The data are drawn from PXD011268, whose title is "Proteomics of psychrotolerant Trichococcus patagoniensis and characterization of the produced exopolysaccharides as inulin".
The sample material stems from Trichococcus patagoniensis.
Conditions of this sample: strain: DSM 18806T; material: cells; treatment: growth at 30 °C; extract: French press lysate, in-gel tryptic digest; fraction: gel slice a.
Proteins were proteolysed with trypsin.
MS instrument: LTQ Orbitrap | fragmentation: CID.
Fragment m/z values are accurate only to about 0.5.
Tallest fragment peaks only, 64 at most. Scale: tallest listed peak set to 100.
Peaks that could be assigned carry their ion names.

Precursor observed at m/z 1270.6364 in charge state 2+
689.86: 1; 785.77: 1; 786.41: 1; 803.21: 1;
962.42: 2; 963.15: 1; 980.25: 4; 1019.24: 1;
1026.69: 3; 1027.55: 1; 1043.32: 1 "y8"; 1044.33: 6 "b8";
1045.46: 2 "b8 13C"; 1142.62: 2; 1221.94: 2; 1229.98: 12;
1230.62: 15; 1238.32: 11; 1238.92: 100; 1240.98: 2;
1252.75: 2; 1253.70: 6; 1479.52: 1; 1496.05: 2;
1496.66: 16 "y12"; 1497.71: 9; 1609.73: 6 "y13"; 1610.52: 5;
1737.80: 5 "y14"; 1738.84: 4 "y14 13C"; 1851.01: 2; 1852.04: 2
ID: NNM(ox)QWIKLPEKVYFEENSVR [0.90]
Modifications: oxidation on M3
Theoretical neutral mass: 2539.2529 Da
Explained intensity: 17%
Backbone bonds with an ion: 4 of 19
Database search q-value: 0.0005
Protein: Aldehyde-alcohol dehydrogenase (C8U37_1337, A0A2T5I843)
Residues: 459-478
Precursor neutral mass: 2539.258 Da